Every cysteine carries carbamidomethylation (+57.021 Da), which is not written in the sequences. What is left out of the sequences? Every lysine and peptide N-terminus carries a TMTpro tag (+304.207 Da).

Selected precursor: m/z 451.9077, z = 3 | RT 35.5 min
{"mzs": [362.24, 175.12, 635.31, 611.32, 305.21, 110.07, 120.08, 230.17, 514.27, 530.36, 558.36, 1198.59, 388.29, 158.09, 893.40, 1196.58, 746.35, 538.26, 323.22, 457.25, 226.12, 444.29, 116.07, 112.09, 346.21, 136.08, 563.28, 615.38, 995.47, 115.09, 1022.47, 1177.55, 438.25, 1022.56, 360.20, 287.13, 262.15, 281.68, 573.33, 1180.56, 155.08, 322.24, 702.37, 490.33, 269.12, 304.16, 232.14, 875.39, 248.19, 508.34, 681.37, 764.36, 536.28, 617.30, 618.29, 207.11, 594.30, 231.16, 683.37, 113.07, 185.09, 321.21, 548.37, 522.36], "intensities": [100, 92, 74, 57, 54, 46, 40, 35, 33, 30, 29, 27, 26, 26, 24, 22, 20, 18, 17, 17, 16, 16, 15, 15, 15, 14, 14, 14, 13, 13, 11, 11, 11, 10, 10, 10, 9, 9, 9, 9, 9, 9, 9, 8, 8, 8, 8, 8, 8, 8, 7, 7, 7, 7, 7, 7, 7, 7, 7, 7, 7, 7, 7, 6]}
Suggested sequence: REEPSFER
Assignment confidence: confident, 99%
Modifications: only the fixed ones
Share of listed intensity explained: 38%
Bond coverage: 7 of 7
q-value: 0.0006
Neutral mass: 1352.701 Da
Stretches of unproven order: none
Assignments: R-NH3 immonium (112.09); F immonium (120.08); y_1-NH3 (158.09); y_1 (175.12); y_3++ (226.12); b_1++ (231.16); y_2-NH3 (287.13); y_2 (304.16); tag ion (305.21); b_3++ (360.20); y_4 (538.26); b_2-NH3 (573.33); y_5-H2O (617.30); y_5-NH3 (618.29); y_5 (635.31); b_3-NH3 (702.37); y_6-H2O (746.35); y_6 (764.36); y_7-H2O (875.39); y_7 (893.40)

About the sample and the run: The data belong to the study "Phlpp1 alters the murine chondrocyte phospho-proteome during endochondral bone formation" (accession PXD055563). The sample was obtained from Mus musculus. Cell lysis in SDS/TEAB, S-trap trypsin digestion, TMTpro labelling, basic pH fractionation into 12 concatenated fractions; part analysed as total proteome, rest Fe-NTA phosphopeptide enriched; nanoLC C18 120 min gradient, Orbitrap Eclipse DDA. Experimental condition: material: chondrocytes; extract: total protein (unenriched); fraction: 10. Protease used: trypsin.